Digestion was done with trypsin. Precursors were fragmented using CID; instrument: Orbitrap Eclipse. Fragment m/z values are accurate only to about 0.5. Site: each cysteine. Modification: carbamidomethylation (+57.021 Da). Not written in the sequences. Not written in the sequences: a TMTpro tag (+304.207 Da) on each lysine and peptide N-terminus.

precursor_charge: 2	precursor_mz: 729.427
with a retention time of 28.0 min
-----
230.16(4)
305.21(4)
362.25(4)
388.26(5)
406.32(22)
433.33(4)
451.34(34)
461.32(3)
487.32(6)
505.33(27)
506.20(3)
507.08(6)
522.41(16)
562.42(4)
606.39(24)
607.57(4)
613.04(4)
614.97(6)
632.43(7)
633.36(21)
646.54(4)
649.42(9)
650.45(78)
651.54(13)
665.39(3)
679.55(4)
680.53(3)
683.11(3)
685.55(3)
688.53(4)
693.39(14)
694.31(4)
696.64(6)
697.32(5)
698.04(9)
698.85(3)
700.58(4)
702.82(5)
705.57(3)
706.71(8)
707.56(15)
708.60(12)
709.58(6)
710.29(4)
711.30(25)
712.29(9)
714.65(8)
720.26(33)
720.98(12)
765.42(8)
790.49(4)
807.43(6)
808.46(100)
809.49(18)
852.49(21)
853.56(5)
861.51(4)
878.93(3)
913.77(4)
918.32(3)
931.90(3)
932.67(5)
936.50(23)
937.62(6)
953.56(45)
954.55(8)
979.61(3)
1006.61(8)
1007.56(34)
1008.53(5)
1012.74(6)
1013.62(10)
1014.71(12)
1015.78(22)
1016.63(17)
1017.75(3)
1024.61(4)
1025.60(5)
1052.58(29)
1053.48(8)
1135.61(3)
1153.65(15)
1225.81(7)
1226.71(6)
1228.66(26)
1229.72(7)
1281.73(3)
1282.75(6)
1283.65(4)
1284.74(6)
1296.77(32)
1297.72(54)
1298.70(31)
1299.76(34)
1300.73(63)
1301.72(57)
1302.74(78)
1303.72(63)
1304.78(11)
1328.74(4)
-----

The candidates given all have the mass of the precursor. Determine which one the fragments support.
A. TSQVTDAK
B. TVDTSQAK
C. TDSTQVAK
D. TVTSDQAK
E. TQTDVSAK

D (TVTSDQAK). The b and y ion matches total 7 for A, 11 for B, 8 for C, 14 for D and 7 for E.

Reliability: secure
Explained peaks: b1 (406.32), y1-H2O (433.33), y1 (451.34), b2-H2O (487.32), b2 (505.33), b2 M+1 (506.20), y2 (522.41), b3 (606.39), b3 M+1 (607.57), y3-H2O (632.43), y3-NH3 (633.36), y3 (650.45), y3 M+1 (651.54), a4 (665.39), b4 (693.39), b4 M+1 (694.31), precursor-H2O 2+ (720.26), y4 (765.42), b5-H2O (790.49), b5 (808.46), b5 M+1 (809.49), y5 (852.49), y5 M+1 (853.56), b6 (936.50), b6 M+1 (937.62), y6 (953.56), y6 M+1 (954.55), b7 (1007.56), b7 M+1 (1008.53), y7 (1052.58), y7 M+1 (1053.48)